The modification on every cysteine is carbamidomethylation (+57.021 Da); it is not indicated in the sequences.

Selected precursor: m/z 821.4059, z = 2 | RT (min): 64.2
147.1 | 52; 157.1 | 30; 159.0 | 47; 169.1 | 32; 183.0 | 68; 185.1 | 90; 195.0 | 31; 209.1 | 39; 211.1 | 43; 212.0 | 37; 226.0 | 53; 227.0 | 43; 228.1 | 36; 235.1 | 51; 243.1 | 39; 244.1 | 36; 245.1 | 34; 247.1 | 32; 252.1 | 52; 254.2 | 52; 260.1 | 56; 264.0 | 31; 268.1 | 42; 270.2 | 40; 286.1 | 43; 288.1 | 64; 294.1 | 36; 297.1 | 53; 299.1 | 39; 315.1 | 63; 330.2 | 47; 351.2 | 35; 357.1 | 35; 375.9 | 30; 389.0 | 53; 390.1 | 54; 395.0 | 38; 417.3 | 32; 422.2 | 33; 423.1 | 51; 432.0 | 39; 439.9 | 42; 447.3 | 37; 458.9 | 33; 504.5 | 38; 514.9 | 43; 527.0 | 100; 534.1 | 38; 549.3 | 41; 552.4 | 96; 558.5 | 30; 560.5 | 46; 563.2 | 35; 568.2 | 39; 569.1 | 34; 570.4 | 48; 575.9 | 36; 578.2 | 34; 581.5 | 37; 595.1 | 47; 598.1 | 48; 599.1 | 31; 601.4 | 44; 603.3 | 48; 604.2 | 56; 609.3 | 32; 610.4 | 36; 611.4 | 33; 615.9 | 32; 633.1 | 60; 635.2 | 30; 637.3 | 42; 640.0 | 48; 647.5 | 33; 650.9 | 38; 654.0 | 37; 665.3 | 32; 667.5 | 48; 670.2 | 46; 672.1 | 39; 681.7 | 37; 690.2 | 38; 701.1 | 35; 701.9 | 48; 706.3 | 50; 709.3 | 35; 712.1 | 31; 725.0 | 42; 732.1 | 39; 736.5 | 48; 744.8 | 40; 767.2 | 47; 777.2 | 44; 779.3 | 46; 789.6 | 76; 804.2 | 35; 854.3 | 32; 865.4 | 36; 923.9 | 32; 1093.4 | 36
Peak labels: 147.1 (y1 +K) | 260.1 (y2 +L) | 423.1 (y3 +Y) | 552.4 (y4 +E) | 665.3 (y5 +I) | 736.5 (y6 +A) | 865.4 (y7 +E) | 1093.4 (y9 +LD) | 315.1 (b3 +DKA) | 549.3 (b5 +SM[Oxidation]) | 777.2 (b7 +LD)
Rank 1: DKASM[Oxidation]LDEAIEYLK
How sure: 0.99
PTMs: oxidation on M5 | Molecular formula: C71H116N16O26S | Monoisotopic mass: 1640.7967 Da | Error: +0.3 ppm | Matched intensity: 13% | Bond coverage: 9 of 13 | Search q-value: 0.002 | Measured neutral mass: 1640.797 Da | Termini: one end was not made by the enzyme | Stretches of unproven order: D1-A3, S4-M5, L6-D7

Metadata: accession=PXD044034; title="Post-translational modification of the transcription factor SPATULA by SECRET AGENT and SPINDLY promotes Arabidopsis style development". Sample organism: Arabidopsis thaliana. Digested with trypsin. The mass spectrometer used was Orbitrap Fusion, with HCD as the fragmentation method. Fragment masses are of low resolution, good to about 0.5 m/z.